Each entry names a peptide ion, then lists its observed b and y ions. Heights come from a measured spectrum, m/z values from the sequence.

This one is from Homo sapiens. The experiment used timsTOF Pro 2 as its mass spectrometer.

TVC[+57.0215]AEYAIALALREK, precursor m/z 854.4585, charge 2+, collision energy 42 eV
- {276.155, 80} "y2"
- {361.154, 58} "b3"
- {432.191, 63} "b4"
- {432.257, 53} "y3"
- {545.341, 48} "y4"
- {561.234, 50} "b5"
- {616.378, 47} "y5"
- {724.297, 28} "b6"
- {729.462, 100} "y6"
- {795.334, 92} "b7"
- {800.499, 41} "y7"
- {908.418, 54} "b8"
- {913.583, 54} "y8"
- {979.455, 85} "b9"
- {984.620, 41} "y9"
- {1147.683, 30} "y10"
- {1163.577, 56} "b11"
- {1276.726, 64} "y11"
- {1347.763, 13} "y12"
- {1507.794, 16} "y13"

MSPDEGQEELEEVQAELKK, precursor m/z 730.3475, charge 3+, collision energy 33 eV
- {388.292, 42} "y3"
- {560.202, 58} "b5"
- {588.372, 83} "y5"
- {716.430, 68} "y6"
- {815.420, 62} "y14(2+)"
- {815.499, 53} "y7"
- {874.325, 71} "b8"
- {937.455, 81} "y16(2+)"
- {985.981, 100} "y17(2+)"
- {1073.584, 47} "y9"

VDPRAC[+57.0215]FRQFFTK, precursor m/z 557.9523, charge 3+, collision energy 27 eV
- {215.103, 6} "b2"
- {248.160, 8} "y2"
- {487.266, 100} "y7(2+)"
- {501.751, 9} "b8(2+)"
- {565.780, 8} "b9(2+)"
- {602.800, 7} "y9(2+)"
- {639.314, 9} "b10(2+)"
- {670.356, 5} "y5"
- {680.851, 8} "y10(2+)"
- {712.848, 22} "b11(2+)"
- {729.377, 10} "y11(2+)"
- {763.372, 39} "b12(2+)"
- {826.457, 6} "y6"
- {846.393, 4} "b7"
- {1002.494, 3} "b8"

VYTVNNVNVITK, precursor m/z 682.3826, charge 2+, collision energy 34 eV
- {248.160, 46} "y2"
- {263.139, 100} "b2"
- {361.245, 47} "y3"
- {364.187, 72} "b3"
- {574.356, 23} "y5"
- {577.298, 89} "b5"
- {673.424, 75} "y6"
- {787.467, 69} "y7"
- {901.510, 77} "y8"
- {904.452, 37} "b8"
- {1000.579, 35} "y9"
- {1003.521, 53} "b9"
- {1101.626, 92} "y10"
- {1264.690, 57} "y11"

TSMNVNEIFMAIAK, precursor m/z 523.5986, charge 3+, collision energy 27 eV
- {402.271, 70} "y4"
- {434.170, 53} "b4"
- {533.239, 65} "b5"
- {533.312, 100} "y5"
- {647.282, 80} "b6"
- {680.380, 91} "y6"
- {734.370, 7} "y13(2+)"
- {776.324, 36} "b7"
- {793.464, 37} "y7"
- {1036.550, 36} "y9"

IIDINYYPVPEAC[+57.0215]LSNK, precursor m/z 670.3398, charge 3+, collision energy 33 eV
- {342.202, 13} "b3"
- {348.188, 22} "y3"
- {455.286, 22} "b4"
- {459.721, 100} "y8(2+)"
- {461.272, 19} "y4"
- {557.782, 23} "y10(2+)"
- {569.329, 17} "b5"
- {621.302, 5} "y5"
- {639.313, 24} "y11(2+)"
- {692.340, 8} "y6"
- {732.393, 35} "b6"
- {821.382, 13} "y7"
- {895.456, 16} "b7"
- {918.435, 60} "y8"
- {992.509, 19} "b8"
- {1017.503, 6} "y9"
- {1091.577, 17} "b9"
- {1114.556, 21} "y10"
- {1277.620, 13} "y11"

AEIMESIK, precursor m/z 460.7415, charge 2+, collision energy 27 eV
- {347.229, 36} "y3"
- {476.271, 26} "y4"
- {607.312, 100} "y5"
- {720.396, 51} "y6"
- {849.439, 25} "y7"

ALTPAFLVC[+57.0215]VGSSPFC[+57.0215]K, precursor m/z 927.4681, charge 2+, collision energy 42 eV
- {286.176, 100} "b3"
- {307.143, 56} "y2"
- {454.212, 55} "y3"
- {551.265, 70} "y4"
- {601.334, 57} "b6"
- {638.297, 56} "y5"
- {714.419, 70} "b7"
- {725.329, 26} "y6"
- {782.350, 72} "y7"
- {813.487, 81} "b8"
- {881.419, 34} "y8"
- {973.518, 56} "b9"
- {1041.449, 39} "y9"
- {1072.586, 6} "b10"
- {1129.607, 30} "b11"
- {1140.518, 98} "y10"
- {1216.639, 30} "b12"
- {1253.602, 27} "y11"
- {1303.672, 46} "b13"
- {1400.670, 54} "y12"
- {1471.707, 18} "y13"
- {1568.760, 39} "y14"

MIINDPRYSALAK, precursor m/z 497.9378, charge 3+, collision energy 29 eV
- {218.150, 37} "y2"
- {453.264, 100} "y8(2+)"
- {567.799, 32} "y10(2+)"
- {587.286, 23} "b5"
- {624.341, 37} "y11(2+)"
- {680.883, 23} "y12(2+)"
- {840.440, 26} "b7"
- {905.520, 28} "y8"

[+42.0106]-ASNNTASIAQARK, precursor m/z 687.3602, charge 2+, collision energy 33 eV
- {374.251, 77} "y3"
- {429.173, 82} "b4"
- {502.310, 92} "y4"
- {530.221, 67} "b5"
- {573.347, 100} "y5"
- {601.258, 68} "b6"
- {686.431, 58} "y6"
- {773.463, 73} "y7"
- {844.500, 98} "y8"
- {872.411, 67} "b9"
- {945.548, 67} "y9"
- {1059.591, 75} "y10"
- {1173.633, 32} "y11"